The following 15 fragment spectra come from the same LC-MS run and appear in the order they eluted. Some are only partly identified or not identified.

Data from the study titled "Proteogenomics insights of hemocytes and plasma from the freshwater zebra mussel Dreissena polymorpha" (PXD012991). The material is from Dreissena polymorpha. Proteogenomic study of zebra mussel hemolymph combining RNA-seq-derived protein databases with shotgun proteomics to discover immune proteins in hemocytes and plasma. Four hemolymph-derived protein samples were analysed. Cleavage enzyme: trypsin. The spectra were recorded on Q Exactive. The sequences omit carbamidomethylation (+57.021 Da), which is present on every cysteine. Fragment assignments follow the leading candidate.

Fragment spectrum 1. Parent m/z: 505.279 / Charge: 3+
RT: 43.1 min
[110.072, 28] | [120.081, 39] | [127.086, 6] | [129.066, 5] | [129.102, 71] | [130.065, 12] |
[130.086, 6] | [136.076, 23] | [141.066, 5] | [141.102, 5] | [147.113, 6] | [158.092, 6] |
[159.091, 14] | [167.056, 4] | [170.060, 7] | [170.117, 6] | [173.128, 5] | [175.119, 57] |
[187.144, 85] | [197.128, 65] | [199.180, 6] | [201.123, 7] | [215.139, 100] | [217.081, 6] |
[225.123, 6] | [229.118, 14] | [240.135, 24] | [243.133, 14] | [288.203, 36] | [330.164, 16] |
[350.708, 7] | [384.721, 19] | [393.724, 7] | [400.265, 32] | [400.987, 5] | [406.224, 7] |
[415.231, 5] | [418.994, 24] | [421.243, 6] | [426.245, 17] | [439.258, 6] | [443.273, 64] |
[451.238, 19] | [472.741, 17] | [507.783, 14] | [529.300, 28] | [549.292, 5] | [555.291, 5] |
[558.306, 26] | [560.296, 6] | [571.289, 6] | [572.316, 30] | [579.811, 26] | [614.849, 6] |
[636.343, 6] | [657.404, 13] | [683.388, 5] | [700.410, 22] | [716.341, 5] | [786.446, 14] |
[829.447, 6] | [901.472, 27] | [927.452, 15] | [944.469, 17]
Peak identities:
y1: 175.119
y3: 443.273
y4: 572.316
y5: 700.410
y5++: 350.708
y6: 829.447
y6++: 415.231
y7: 944.469
y7++: 472.741
y9++: 579.811
y10++: 636.343
b2: 243.133
y1-NH3: 158.092
y3-NH3: 426.245
y4-NH3: 555.291
y5-NH3: 683.388
y6-H2O++: 406.224
y7-NH3: 927.452
y9-NH3++: 571.289
b2-H2O: 225.123
b4-H2O: 439.258
a2: 215.139
TLD internal: 330.164
Call: ELLTLDEKEPK(carb)R
Match confidence: 90%
Alternative assignments: none close
Molecular formula: C65H112N18O23 | Intensity explained: 38%

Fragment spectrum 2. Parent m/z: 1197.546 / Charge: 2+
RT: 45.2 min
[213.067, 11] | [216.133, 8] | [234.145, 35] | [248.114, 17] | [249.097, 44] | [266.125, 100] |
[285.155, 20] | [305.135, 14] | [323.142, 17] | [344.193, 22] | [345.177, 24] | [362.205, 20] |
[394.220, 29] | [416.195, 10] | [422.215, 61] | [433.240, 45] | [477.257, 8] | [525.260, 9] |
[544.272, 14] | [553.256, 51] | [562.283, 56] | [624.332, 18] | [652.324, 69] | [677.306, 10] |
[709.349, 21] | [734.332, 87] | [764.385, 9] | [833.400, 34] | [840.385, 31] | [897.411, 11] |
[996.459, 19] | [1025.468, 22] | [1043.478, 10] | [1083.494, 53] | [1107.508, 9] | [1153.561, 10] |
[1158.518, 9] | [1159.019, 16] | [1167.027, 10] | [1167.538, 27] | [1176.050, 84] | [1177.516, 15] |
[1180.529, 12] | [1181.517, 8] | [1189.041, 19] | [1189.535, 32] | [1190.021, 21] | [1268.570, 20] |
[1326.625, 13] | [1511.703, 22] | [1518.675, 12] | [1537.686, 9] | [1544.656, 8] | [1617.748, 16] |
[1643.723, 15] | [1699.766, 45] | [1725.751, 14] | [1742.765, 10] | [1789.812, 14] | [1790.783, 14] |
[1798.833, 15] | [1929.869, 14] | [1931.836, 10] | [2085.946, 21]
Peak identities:
y2: 234.145
y3: 362.205
y4: 433.240
y5: 562.283
y6: 677.306
y7: 734.332
y8: 833.400
y9: 996.459
y10: 1083.494
y16: 1742.765
b2: 266.125
b4: 422.215
b5: 553.256
b6: 652.324
b7: 709.349
b8: 840.385
b9: 897.411
b10: 1025.468
y2-H2O: 216.133
y3-H2O: 344.193
y3-NH3: 345.177
y5-H2O: 544.272
y14-NH3: 1537.686
y16-NH3: 1725.751
b2-H2O: 248.114
b2-NH3: 249.097
b3-H2O: 305.135
b14-NH3: 1544.656
b15-NH3: 1643.723
b16-H2O: 1699.766
a4: 394.220
a5: 525.260
a6: 624.332
precursor-NH3++: 1189.041
QGV internal: 285.155
QGVM internal: 416.195
precursor-NH3++ isotope: 1189.535
Call: HQGVMVGMGQK(carb)DSYVGDEAQSK
Match confidence: 90%
Alternative assignments: none close
Molecular formula: C98H156N30O36S2 | Intensity explained: 71%

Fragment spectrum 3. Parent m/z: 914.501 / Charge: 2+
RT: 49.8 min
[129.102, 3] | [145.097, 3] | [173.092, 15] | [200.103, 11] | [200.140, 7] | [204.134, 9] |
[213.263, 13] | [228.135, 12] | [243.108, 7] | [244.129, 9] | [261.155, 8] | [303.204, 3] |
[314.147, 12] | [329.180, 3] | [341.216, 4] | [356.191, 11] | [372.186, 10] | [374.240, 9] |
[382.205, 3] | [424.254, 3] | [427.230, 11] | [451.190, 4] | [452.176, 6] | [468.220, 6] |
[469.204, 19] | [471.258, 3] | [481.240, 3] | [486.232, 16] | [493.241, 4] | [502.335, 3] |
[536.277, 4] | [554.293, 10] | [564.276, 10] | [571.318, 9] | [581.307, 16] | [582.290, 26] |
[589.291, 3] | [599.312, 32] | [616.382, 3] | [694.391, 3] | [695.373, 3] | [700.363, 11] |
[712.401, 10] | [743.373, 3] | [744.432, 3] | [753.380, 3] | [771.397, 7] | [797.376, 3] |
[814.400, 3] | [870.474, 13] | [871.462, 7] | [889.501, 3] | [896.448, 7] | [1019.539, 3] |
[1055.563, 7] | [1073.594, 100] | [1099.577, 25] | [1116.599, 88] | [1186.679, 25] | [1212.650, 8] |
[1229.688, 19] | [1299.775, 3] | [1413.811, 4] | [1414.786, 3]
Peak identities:
y2: 204.134
y3: 303.204
y4: 374.240
y6: 616.382
y8: 744.432
y11: 1019.539
y12: 1116.599
y13: 1229.688
b2: 173.092
b3: 244.129
b4: 372.186
b5: 486.232
b6: 599.312
b7: 712.401
y1-H2O: 129.102
y12-NH3: 1099.577
y13-NH3: 1212.650
b5-H2O: 468.220
b5-NH3: 469.204
b6-H2O: 581.307
b6-NH3: 582.290
b7-H2O: 694.391
b7-NH3: 695.373
a2: 145.097
a6: 571.318
AQ internal: 200.103
NI-CO internal: 200.140
NI internal: 228.135
QN internal: 243.108
AQN internal: 314.147
NII internal: 341.216
QNI internal: 356.191
AQNI internal: 427.230
Call: TAAQNIIPSSTGAAK(carb)AVGK
Match confidence: 85%
Alternative assignments: something unlisted (confidence 15%)
Molecular formula: C77H134N24O27 | Intensity explained: 60%

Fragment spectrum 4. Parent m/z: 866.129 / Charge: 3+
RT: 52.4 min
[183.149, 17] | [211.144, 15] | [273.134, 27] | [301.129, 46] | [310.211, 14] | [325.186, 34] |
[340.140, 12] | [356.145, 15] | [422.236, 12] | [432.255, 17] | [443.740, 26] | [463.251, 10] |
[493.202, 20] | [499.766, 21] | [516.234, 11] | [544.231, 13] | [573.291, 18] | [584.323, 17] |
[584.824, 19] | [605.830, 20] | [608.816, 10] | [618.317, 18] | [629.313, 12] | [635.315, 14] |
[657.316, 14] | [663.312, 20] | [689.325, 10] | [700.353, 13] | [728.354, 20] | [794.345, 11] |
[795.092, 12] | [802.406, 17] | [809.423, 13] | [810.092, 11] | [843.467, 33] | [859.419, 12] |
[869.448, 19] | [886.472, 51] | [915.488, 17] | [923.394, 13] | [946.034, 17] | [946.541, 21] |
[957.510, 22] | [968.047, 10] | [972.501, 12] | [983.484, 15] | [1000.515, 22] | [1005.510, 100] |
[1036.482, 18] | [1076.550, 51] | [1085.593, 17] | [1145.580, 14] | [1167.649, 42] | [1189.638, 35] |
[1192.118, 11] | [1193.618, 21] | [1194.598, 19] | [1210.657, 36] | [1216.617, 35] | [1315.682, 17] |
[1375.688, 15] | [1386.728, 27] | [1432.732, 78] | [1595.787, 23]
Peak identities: nothing assigned
Call: no confident match

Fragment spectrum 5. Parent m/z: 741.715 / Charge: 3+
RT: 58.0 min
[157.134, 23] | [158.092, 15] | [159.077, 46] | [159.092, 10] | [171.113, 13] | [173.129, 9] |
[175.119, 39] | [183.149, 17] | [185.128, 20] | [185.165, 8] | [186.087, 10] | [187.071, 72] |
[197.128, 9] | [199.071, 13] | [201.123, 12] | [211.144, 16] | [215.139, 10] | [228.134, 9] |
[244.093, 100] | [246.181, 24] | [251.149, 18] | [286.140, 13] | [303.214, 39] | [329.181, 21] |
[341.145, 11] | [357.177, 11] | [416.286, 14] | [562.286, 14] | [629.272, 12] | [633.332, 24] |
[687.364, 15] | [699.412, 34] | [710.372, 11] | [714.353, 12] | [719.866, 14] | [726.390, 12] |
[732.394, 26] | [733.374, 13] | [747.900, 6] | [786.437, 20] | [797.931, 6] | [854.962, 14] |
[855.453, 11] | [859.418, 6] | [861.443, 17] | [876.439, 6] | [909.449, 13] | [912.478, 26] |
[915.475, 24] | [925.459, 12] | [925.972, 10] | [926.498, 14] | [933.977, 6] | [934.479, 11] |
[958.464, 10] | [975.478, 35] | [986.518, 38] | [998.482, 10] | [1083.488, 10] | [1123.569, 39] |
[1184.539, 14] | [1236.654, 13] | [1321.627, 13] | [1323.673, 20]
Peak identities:
y2: 246.181
y4: 416.286
y7: 699.412
y8: 786.437
y9: 915.475
y10: 986.518
y11: 1123.569
y11++: 562.286
y12: 1236.654
y13: 1323.673
y14++: 747.900
y18++: 933.977
b2: 187.071
b3: 244.093
b4: 357.177
y18-NH3++: 925.459
a2: 159.077
a4: 329.181
GI internal: 171.113
TV-CO internal: 173.129
TV internal: 201.123
IH internal: 251.149
GID internal: 286.140
PGEG internal: 341.145
y18++ isotope: 934.479
Call: DAGIDGTVK(carb)SIHAESPGEGIVK
Match confidence: 85%
Alternative assignments: something unlisted (confidence 15%)
Molecular formula: C94H155N27O35 | Intensity explained: 50%

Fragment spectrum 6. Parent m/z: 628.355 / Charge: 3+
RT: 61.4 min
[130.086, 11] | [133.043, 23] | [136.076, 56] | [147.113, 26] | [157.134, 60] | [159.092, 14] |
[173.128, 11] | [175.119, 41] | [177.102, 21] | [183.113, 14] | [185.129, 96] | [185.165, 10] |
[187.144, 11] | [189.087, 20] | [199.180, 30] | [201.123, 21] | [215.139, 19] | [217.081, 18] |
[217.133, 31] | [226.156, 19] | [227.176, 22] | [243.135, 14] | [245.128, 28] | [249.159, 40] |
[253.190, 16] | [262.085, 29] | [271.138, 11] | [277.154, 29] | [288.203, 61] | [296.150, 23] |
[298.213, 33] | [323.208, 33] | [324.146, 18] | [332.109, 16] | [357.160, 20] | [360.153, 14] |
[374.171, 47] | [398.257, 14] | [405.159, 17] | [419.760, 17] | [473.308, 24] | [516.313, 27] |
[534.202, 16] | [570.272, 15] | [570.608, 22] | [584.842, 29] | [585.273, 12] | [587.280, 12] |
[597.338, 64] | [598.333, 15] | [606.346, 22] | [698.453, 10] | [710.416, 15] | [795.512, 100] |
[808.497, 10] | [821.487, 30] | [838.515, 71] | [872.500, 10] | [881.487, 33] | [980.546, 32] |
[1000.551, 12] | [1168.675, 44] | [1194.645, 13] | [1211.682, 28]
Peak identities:
y1: 147.113
y4: 516.313
y7: 838.515
y7++: 419.760
y10: 1211.682
y10++: 606.346
b2: 185.129
b3: 298.213
y1-NH3: 130.086
y7-NH3: 821.487
y10-NH3: 1194.645
y10-H2O++: 597.338
a2: 157.134
PPK internal: 323.208
PFE internal: 374.171
CPF internal: 405.159
CPFE internal: 534.202
imm. C(cam): 133.043
Call: IAILTCPFEPPKPK(carb)TK
Match confidence: 20%
Alternative assignments: IAILTCPFEPPK(carb)PKTK (confidence 10%); something unlisted (confidence 70%)

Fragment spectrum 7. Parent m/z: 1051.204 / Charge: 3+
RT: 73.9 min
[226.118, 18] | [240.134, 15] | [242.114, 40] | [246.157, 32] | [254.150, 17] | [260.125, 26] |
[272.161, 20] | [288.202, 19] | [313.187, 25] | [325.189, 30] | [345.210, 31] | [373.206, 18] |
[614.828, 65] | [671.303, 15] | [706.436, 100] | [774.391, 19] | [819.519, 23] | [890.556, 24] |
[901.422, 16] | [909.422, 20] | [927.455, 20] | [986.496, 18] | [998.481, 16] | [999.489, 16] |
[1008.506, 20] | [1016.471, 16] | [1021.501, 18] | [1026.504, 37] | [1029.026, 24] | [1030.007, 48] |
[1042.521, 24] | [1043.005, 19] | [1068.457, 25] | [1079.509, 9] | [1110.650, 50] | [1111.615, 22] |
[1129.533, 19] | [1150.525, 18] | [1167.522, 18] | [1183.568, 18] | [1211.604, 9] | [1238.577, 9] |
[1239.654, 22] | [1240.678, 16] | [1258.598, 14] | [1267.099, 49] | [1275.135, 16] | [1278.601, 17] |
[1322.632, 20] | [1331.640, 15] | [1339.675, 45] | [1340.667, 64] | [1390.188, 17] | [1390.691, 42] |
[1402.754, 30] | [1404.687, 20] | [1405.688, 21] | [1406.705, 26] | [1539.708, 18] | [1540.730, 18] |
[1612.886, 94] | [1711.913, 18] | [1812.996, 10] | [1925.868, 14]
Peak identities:
y2: 288.202
y6: 706.436
y7: 819.519
y8: 890.556
y10: 1110.650
y12: 1402.754
y14: 1612.886
y16: 1812.996
y24++: 1275.135
y25++: 1340.667
y26++: 1390.188
b3: 260.125
b4: 373.206
b16: 1539.708
y6-NH3++: 345.210
b3-H2O: 242.114
b26-H2O++: 1331.640
TGI-H2O internal: 254.150
TGI internal: 272.161
y26++ isotope: 1390.691
Call: TTGIVMD(-h2o)SGDGVSHTVPIYEGYALPHAILR
Match confidence: 10%
Alternative assignments: TTGIVMDSGD(-h2o)GVSHTVPIYEGYALPHAILR (confidence 10%); TTGIVMDSGDGVS(-h2o)HTVPIYEGYALPHAILR (confidence 5%); TTGIVMDS(-h2o)GDGVSHTVPIYEGYALPHAILR (confidence 5%); something unlisted (confidence 70%)

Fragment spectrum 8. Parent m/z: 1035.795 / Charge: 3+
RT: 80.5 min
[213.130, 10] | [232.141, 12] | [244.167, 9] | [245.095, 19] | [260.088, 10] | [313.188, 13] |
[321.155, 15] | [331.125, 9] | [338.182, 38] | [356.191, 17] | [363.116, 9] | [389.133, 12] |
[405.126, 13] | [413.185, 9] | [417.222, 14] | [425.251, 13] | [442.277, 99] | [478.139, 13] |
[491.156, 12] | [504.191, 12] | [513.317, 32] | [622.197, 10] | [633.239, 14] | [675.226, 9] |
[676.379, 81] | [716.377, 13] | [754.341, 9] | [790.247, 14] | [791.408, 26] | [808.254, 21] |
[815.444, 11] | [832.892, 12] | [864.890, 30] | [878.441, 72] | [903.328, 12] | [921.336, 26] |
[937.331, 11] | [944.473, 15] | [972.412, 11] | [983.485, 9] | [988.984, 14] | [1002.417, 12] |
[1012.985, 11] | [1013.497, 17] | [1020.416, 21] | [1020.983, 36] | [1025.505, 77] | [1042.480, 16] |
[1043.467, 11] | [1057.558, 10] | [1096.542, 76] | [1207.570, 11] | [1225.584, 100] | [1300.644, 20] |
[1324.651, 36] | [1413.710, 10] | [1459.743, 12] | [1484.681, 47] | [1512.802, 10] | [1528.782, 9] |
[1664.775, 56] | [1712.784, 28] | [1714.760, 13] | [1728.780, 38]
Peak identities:
y2: 232.141
y4: 442.277
y5: 513.317
y6: 676.379
y7: 791.408
y8: 878.441
y9: 1025.505
y10: 1096.542
y11: 1225.584
y12: 1324.651
y13: 1484.681
y15: 1712.784
b3: 260.088
b4: 331.125
b5: 491.156
b6: 622.197
b8: 808.254
b9: 921.336
b10: 1020.416
y4-NH3: 425.251
y4-NH3++: 213.130
y11-H2O: 1207.570
b7-H2O: 675.226
b8-H2O: 790.247
b9-H2O: 903.328
ACM internal: 363.116
PMC internal: 389.133
Call: SGDACMADLVPFKPMCVEAFSDYAPLGR isolated at M+1
Match confidence: 90%
Alternative assignments: none close
Molecular formula: C135H206N34O42S4 | Intensity explained: 60%

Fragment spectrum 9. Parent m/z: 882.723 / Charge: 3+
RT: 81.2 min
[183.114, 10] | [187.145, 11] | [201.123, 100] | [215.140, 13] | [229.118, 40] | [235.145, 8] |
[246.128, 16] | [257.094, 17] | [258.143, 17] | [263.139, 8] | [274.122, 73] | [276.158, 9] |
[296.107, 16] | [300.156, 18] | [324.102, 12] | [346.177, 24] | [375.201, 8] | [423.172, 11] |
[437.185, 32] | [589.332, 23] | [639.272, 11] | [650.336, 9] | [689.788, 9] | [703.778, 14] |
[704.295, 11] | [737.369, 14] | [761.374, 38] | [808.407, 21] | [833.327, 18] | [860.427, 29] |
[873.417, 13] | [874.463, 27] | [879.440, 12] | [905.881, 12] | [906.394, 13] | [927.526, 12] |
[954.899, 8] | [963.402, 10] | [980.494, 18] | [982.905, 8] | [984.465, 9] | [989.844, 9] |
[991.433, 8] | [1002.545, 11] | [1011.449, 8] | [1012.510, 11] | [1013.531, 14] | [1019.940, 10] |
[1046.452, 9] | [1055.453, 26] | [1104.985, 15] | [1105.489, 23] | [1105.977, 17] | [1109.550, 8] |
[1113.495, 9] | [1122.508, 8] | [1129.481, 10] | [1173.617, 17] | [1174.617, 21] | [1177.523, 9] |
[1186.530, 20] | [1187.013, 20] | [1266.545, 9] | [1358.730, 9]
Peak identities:
y2: 276.158
y6: 650.336
y7: 737.369
y8: 808.407
y9: 879.440
y13++: 704.295
y20++: 1105.489
y21++: 1187.013
b2: 274.122
b3: 437.185
y2-H2O: 258.143
y11-H2O: 1113.495
y17-H2O++: 954.899
a2: 246.128
ALD internal: 300.156
CYV internal: 423.172
Call: LCYVALDFEQEM(ox)AT(ph)AASSSSLEK
Match confidence: 35%
Alternative assignments: something unlisted (confidence 65%)

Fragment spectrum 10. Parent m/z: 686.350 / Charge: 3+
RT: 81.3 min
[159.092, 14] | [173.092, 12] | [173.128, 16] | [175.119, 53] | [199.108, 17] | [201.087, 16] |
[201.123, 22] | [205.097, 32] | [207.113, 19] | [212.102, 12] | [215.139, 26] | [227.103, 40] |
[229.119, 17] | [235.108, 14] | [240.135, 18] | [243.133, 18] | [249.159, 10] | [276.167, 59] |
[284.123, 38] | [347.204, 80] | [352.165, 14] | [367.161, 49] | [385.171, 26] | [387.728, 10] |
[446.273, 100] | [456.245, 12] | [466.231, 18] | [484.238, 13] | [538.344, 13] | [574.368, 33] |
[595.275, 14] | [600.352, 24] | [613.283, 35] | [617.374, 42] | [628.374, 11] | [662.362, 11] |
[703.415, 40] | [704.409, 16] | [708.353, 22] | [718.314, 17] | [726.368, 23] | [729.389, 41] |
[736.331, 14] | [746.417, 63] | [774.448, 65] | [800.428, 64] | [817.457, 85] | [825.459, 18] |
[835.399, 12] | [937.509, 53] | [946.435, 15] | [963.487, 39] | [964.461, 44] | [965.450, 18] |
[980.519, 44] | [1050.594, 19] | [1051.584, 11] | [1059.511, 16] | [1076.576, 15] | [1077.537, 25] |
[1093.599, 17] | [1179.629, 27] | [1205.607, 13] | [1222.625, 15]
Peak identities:
y1: 175.119
y2: 276.167
y3: 347.204
y4: 446.273
y5: 617.374
y6: 746.417
y7: 817.457
y8: 980.519
y9: 1093.599
b2: 205.097
b3: 352.165
b7: 736.331
b8: 835.399
y5-NH3: 600.352
y6-NH3: 729.389
y7-NH3: 800.428
y8-NH3: 963.487
y9-NH3: 1076.576
y10-NH3: 1205.607
b7-H2O: 718.314
b9-H2O: 946.435
b10-H2O: 1059.511
AT internal: 173.092
TV-CO internal: 173.128
PE-CO internal: 199.108
AE internal: 201.087
TV internal: 201.123
YA-CO internal: 207.113
EL-CO internal: 215.139
PE internal: 227.103
VE internal: 229.119
YA internal: 235.108
EL internal: 243.133
PEG internal: 284.123
PEGT internal: 385.171
PEGTV internal: 484.238
PEGTVE internal: 613.283
Call: FGFPEGTVELYAEK(carb)VATR
Match confidence: 90%
Alternative assignments: none close
Molecular formula: C94H141N23O29 | Intensity explained: 66%

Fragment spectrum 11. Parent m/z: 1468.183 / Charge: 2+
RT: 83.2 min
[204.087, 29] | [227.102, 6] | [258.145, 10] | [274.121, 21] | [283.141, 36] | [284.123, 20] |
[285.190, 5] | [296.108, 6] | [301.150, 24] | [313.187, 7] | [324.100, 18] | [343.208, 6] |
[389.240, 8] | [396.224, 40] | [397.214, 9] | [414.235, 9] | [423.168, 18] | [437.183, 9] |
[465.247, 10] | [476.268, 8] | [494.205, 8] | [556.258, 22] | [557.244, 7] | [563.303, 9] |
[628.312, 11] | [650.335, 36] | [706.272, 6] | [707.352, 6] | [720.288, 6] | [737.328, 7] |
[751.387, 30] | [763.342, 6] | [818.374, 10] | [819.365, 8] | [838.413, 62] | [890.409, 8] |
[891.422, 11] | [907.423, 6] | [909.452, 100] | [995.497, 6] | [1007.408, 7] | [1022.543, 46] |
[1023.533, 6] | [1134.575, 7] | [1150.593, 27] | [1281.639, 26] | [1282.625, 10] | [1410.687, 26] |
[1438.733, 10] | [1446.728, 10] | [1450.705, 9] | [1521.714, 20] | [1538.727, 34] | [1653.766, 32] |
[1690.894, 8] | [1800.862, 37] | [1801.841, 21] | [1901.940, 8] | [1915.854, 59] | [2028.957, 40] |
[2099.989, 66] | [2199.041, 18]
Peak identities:
y3: 389.240
y4: 476.268
y5: 563.303
y6: 650.335
y7: 751.387
y8: 838.413
y9: 909.452
y10: 1022.543
y11: 1150.593
y12: 1281.639
y13: 1410.687
y14: 1538.727
y15: 1653.766
y16: 1800.862
y17: 1915.854
y18: 2028.957
y19: 2099.989
y20: 2199.041
b2: 301.150
b3: 414.235
b5: 737.328
b7: 907.423
b10: 1282.625
b12++: 763.342
y2-H2O: 258.145
y14-NH3: 1521.714
b2-H2O: 283.141
b2-NH3: 284.123
b3-H2O: 396.224
b3-NH3: 397.214
b4-H2O: 556.258
b4-NH3: 557.244
b5-NH3: 720.288
b6-H2O: 818.374
b6-NH3: 819.365
b7-NH3: 890.409
LC internal: 274.121
K(carb)L internal: 285.190
CY-CO internal: 296.108
QIA internal: 313.187
CY internal: 324.100
CYV internal: 423.168
LCY internal: 437.183
CYVA internal: 494.205
Call: EK(carb)LCYVALDFDQEMQIASTSSSLEK
Match confidence: 90%
Alternative assignments: none close
Molecular formula: C125H199N31O46S2 | Intensity explained: 85%

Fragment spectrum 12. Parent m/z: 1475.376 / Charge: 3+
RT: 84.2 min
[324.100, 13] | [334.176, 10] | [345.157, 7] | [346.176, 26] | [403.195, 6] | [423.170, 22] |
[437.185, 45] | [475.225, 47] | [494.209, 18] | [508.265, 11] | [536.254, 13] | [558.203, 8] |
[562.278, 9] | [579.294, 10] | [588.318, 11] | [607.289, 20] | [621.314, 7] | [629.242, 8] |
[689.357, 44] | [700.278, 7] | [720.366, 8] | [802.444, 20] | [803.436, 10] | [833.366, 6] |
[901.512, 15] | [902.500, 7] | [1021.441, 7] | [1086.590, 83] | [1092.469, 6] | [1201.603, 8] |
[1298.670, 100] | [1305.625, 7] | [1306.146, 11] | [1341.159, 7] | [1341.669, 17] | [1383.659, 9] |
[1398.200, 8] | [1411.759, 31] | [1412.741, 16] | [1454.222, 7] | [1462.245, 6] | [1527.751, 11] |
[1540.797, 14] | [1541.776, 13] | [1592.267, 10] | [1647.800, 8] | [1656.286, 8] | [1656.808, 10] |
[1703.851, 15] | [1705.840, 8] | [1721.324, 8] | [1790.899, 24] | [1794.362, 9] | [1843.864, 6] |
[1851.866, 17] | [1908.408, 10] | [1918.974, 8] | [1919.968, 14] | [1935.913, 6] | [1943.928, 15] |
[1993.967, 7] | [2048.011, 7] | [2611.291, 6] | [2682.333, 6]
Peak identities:
y4: 475.225
y5: 588.318
y6: 689.357
y7: 802.444
y8: 901.512
y10: 1086.590
y11: 1201.603
y12: 1298.670
y13: 1411.759
y14: 1540.797
y15: 1703.851
y16: 1790.899
y17: 1918.974
y18: 2048.011
y24++: 1305.625
y25++: 1341.159
y31++: 1721.324
y36++: 1993.967
b3: 437.185
b4: 536.254
b5: 607.289
b6: 720.366
y33-NH3++: 1843.864
y35-NH3++: 1935.913
a5: 579.294
CY internal: 324.100
YVA internal: 334.176
CYV internal: 423.170
CYVA internal: 494.209
y25++ isotope: 1341.669
y17 isotope: 1919.968
Call: LCYVALDFDQEM(ox)QIASTSSSLEKSYELPDGQVITIGNER isolated at M+1
Match confidence: 85%
Alternative assignments: LCYVALDFEQEM(ox)RTAASSSSLEKSYELPDGQVITIGNER isolated at M+1 (confidence 15%)
Molecular formula: C190H300N48O69S2 | Intensity explained: 68%

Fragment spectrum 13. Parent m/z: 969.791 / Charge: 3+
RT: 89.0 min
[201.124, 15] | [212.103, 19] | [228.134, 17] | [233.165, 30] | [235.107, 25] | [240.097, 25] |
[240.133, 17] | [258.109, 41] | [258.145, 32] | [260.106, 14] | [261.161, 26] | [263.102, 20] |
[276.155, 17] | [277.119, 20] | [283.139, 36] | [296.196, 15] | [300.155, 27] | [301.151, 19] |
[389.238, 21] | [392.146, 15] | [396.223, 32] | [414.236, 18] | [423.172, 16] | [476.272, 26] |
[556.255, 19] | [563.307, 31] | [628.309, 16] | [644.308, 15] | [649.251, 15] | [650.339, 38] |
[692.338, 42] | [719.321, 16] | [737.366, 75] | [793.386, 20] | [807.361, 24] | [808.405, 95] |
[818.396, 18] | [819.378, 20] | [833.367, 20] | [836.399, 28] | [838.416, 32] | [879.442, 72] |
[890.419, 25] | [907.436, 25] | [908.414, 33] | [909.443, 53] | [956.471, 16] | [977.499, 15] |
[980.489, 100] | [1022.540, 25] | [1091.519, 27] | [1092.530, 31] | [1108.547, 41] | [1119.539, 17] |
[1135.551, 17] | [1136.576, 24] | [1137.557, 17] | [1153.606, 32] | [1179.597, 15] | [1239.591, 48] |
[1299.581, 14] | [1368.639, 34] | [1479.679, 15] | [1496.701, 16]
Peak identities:
y2: 276.155
y3: 389.238
y4: 476.272
y5: 563.307
y6: 650.339
y7: 737.366
y8: 808.405
y9: 879.442
y10: 980.489
y11: 1108.547
y12: 1239.591
y13: 1368.639
y14: 1496.701
b2: 301.151
b3: 414.236
b6: 836.399
b7: 907.436
b9: 1135.551
y2-H2O: 258.145
y11-NH3: 1091.519
y14-NH3: 1479.679
b2-H2O: 283.139
b3-H2O: 396.223
b4-H2O: 556.255
b5-H2O: 719.321
b6-H2O: 818.396
b6-NH3: 819.378
b7-NH3: 890.419
SL internal: 201.124
DF-CO internal: 235.107
EQ-H2O internal: 240.097
EQ internal: 258.109
MQ internal: 260.106
DF internal: 263.102
FE internal: 277.119
ALD internal: 300.155
DFE internal: 392.146
CYV internal: 423.172
y11-NH3 isotope: 1092.530
Call: EK(carb)LCYVALDFEQEMQTAASSSSLEK
Match confidence: 90%
Alternative assignments: none close
Molecular formula: C123H195N31O46S2 | Intensity explained: 68%

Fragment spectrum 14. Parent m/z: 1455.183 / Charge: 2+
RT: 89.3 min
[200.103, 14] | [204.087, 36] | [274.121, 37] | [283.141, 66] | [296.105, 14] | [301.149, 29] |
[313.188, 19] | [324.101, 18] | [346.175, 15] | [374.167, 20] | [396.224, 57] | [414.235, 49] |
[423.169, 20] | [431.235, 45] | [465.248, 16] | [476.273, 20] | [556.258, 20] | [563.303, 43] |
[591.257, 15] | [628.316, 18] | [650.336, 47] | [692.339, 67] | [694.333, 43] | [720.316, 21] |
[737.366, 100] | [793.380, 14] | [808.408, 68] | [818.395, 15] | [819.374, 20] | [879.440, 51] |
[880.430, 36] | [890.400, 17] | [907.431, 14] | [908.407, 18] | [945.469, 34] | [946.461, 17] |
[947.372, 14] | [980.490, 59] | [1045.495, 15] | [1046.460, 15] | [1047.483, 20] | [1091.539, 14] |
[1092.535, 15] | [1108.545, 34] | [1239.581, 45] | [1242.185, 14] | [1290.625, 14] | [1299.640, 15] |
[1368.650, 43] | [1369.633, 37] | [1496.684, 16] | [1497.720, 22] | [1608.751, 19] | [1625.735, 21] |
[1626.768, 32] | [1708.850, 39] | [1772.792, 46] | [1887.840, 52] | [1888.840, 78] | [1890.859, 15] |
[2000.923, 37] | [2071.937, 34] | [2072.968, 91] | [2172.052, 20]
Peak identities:
y4: 476.273
y5: 563.303
y6: 650.336
y7: 737.366
y8: 808.408
y9: 879.440
y10: 980.490
y20++: 1108.545
b5: 694.333
b6: 793.380
b9: 1092.535
b11: 1368.650
b12: 1496.684
b13: 1625.735
b14: 1772.792
b13-NH3: 1608.751
CYV internal: 423.169
Call: EKLCYVALDFEQEM(ox)R(cit)TAASSSSLEK
Match confidence: 99%
Alternative assignments: none close
Molecular formula: C123H197N31O46S2 | Intensity explained: 32%

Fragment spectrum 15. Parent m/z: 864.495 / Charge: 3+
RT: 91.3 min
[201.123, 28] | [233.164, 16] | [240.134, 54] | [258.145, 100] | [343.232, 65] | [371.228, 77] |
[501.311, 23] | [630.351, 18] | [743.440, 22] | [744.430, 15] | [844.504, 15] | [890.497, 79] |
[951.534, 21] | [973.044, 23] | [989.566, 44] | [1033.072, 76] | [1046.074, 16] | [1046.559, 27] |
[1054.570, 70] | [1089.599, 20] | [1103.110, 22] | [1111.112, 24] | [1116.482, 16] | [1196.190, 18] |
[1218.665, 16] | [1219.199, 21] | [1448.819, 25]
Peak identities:
y4: 501.311
y5: 630.351
y6: 743.440
y7: 890.497
y8: 989.566
y16++: 973.044
y17++: 1054.570
y18++: 1111.112
y20++: 1196.190
b2: 201.123
b3: 258.145
b4: 371.228
b18++: 1046.074
b19++: 1103.110
b3-H2O: 240.134
a4: 343.232
Call: ISGLIYEETRGVLK(carb)VFLENVIR
Match confidence: 80%
Alternative assignments: something unlisted (confidence 20%)